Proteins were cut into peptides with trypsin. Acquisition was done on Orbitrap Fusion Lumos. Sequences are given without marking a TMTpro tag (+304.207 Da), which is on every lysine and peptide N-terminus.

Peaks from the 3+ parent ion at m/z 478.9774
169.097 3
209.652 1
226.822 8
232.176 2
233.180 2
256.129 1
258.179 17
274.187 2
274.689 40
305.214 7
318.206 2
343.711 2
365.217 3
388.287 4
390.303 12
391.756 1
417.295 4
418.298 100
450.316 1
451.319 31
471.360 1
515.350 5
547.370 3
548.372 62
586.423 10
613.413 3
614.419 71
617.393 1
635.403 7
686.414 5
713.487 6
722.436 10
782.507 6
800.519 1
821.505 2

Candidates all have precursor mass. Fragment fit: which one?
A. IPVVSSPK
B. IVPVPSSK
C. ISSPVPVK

A, peptide IPVVSSPK. Counting the matched b and y ions gives 12 for A, 6 for B and 2 for C.

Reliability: 99%
Peak identities: 451.32 y1; 548.37 y2; 274.69 y2++; 635.40 y3; 318.21 y3++; 722.44 y4; 821.51 y5; 418.30 b1; 515.35 b2; 614.42 b3; 713.49 b4; 800.52 b5; 617.39 y3-H2O; 782.51 b5-H2O; 390.30 a1; 586.42 a3; 305.21 cleaved tag